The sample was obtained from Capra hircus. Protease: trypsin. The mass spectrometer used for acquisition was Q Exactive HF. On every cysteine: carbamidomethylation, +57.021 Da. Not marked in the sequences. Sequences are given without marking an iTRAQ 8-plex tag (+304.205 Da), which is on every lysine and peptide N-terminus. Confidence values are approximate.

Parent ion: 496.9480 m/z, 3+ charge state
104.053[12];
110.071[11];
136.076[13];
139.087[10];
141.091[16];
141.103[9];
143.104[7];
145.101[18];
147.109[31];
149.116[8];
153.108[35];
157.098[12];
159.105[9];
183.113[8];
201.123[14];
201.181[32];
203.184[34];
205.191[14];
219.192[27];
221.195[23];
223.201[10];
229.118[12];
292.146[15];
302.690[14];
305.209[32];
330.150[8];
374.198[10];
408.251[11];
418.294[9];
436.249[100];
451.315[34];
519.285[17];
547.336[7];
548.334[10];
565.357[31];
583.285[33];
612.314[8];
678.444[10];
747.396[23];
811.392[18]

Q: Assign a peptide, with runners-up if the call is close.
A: MM[Oxidation]LDLNK
ID confidence: very high

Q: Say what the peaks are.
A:
mz,ion
451.32,y(1)
565.36,y(2)
678.44,y(3)
436.25,b(1)
583.29,b(2)
811.39,b(4)
548.33,y(2)-NH3
519.29,b(2)-CH4SO
747.40,b(4)-CH4SO
408.25,a(1)
104.05,imm. M
305.21,cleaved tag